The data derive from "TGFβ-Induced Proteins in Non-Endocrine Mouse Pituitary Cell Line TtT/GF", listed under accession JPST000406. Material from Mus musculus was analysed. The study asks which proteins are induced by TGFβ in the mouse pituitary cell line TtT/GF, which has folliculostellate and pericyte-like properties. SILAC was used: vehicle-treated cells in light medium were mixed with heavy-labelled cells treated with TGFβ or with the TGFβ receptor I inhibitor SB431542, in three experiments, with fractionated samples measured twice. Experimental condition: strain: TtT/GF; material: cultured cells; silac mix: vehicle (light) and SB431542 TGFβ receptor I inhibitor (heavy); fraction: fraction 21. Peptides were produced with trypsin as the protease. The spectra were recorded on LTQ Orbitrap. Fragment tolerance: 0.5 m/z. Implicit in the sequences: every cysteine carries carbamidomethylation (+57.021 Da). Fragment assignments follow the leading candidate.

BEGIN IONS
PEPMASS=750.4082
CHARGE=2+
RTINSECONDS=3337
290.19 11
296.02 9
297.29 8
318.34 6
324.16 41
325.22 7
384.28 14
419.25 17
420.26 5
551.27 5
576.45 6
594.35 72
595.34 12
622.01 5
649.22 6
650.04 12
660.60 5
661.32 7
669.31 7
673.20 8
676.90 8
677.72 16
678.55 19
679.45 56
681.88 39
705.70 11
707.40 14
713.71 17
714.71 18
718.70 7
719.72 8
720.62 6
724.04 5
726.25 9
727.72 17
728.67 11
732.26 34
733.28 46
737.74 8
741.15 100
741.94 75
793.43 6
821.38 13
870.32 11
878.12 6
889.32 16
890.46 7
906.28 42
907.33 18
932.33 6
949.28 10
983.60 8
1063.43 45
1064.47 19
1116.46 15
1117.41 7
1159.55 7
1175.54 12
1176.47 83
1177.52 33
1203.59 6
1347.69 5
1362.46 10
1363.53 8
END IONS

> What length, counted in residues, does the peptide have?
It contains 13 residues.

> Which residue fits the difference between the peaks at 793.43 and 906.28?
A difference of 112.85 is observed; it matches leucine or isoleucine (L/I), residue mass 113.08.

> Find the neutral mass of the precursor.
Mass (neutral) 1498.802 Da, computed as (m/z − 1.00728) × 2.

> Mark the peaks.
y3 = 297.29, y4 = 384.28, y6 = 594.35, y7 = 707.40, y8 = 821.38, y9 = 949.28, y10 = 1063.43, y11 = 1176.47, y12 = 1362.46, y12 2+ = 681.88, b2 = 324.16, b4 = 551.27, b5 = 679.45, b6 = 793.43, b7 = 906.28, b9 = 1116.46, b10 = 1203.59, b12 = 1347.69, y6-H2O = 576.45, y9-NH3 = 932.33, y11-NH3 = 1159.55, b3-H2O = 419.25, b5-H2O = 661.32, b7-NH3 = 889.32, a2 = 296.02, a10 = 1175.54, precursor-H2O 2+ = 741.15, b3-H2O iso1 = 420.26, y6 iso1 = 595.34, b7-NH3 iso1 = 890.46, b7 iso1 = 907.33, y10 iso1 = 1064.47, b9 iso1 = 1117.41, y11 iso1 = 1177.52, y12 iso1 = 1363.53

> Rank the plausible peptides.
* HWLNQNLPISSGK[+6.0201]	99%